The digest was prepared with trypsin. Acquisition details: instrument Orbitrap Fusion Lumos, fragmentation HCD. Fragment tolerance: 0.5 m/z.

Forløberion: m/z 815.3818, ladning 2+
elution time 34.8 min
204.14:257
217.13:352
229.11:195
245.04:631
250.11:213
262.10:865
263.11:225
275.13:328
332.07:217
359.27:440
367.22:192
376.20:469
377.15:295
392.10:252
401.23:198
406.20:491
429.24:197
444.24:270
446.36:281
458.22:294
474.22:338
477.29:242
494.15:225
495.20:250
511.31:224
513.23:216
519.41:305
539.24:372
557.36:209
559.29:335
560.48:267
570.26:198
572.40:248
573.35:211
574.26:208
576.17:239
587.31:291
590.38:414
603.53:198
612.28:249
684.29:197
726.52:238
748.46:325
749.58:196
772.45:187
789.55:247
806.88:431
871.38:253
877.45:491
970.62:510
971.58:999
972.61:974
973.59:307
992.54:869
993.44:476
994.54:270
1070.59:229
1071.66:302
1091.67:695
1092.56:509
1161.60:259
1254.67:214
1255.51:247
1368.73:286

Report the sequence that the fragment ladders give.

Precursor m/z 815.3818, charge 2+, neutral mass 1628.749 Da.

In the y series, reading runs from the C-terminus and begins at water plus a proton (19.018):
y2 204.14: +185.12 = maybe A + N, or G + K/Q; order not shown
y3 275.13: +70.99 = A
y4 406.20: +131.07 = M
y5 519.41: +113.21 = L/I
y6 590.38: +70.97 = A
y8 748.46: +158.08 = maybe A + S, or G + T; order not shown
y9 877.45: +128.99 = E
y10 992.54: +115.09 = D
y11 1091.67: +99.13 = V
y12 1254.67: +163.00 = Y
y13 1368.73: +114.06 = N
Delta mass, final y ion to intact peptide (MH+): 261.03 = maybe F + N, or M(+15.99) + N; order not shown

The b-ion series, read from the N-terminus, with a start of 1.007 (one proton):
b2 262.10: +261.09 = maybe F + N, or M(+15.99) + N; order not shown
b3 376.20: +114.10 = N
b4 539.24: +163.04 = Y

Together the steps give [261.09 Da]NYVDE[158.08 Da]ALMA[185.12 Da], with each open stretch written as its mass. Each L may be isoleucine.

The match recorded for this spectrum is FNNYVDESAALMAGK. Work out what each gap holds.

261.09 Da is FN, whose residues add up to 261.111.
158.08 Da is SA, whose residues add up to 158.069.
185.12 Da is GK, whose residues add up to 185.116.
Whole peptide: calculated 1628.750 Da, measured 1628.749.

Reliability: 99%
Peak annotations: 204.14 is y2 +GK, 275.13 is y3 +A, 406.20 is y4 +M, 519.41 is y5 +L, 590.38 is y6 +A, 748.46 is y8 +SA, 877.45 is y9 +E, 992.54 is y10 +D, 1091.67 is y11 +V, 1254.67 is y12 +Y, 1368.73 is y13 +N, 262.10 is b2 +FN, 376.20 is b3 +N, 539.24 is b4 +Y, 572.40 is y6-H2O, 245.04 is b2-NH3, 359.27 is b3-NH3, 511.31 is a4, 806.88 is prec-H2O^2+, 749.58 is y8 isotope, 993.44 is y10 isotope, 1092.56 is y11 isotope